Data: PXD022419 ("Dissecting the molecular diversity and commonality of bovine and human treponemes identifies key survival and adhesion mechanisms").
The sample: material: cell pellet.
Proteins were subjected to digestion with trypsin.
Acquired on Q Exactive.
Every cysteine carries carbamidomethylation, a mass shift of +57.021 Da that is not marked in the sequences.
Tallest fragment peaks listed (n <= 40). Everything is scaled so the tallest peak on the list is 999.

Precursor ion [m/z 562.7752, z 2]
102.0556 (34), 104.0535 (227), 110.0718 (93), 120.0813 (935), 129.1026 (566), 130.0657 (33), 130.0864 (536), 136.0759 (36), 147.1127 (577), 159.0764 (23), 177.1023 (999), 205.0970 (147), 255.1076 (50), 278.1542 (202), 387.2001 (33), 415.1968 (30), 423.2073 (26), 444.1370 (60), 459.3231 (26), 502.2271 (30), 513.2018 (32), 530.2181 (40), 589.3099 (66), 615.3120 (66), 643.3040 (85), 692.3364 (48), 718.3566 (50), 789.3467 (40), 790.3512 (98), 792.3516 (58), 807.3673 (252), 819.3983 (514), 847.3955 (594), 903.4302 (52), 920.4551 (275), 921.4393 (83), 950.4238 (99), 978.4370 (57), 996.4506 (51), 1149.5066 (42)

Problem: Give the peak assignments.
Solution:
mz,ion
102.06,immonium E
104.05,immonium M
120.08,immonium F
129.10,y(1)-H2O
130.09,y(1)-NH3
147.11,y(1)
177.10,a(2)
205.10,b(2)
278.15,y(2)
415.20,b(4)-H2O
530.22,internal-DREE
589.31,b(5)
692.34,y(5)
718.36,b(6)
789.35,y(6)-H2O
790.35,y(6)-NH3
807.37,y(6)
819.40,a(7)
847.40,b(7)
903.43,y(7)-NH3
920.46,y(7)
978.44,b(8)

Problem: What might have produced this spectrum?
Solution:
1) GFIDREEMK - 99%

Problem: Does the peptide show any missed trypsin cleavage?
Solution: 1, C-terminal to R5.

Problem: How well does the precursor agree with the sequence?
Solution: +2.4 ppm, based on a calculated m/z of 562.7739.

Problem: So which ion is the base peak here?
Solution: The m/z 177.1023 peak is a(2), meaning the first 2 residues (GF), charge 1+, minus CO.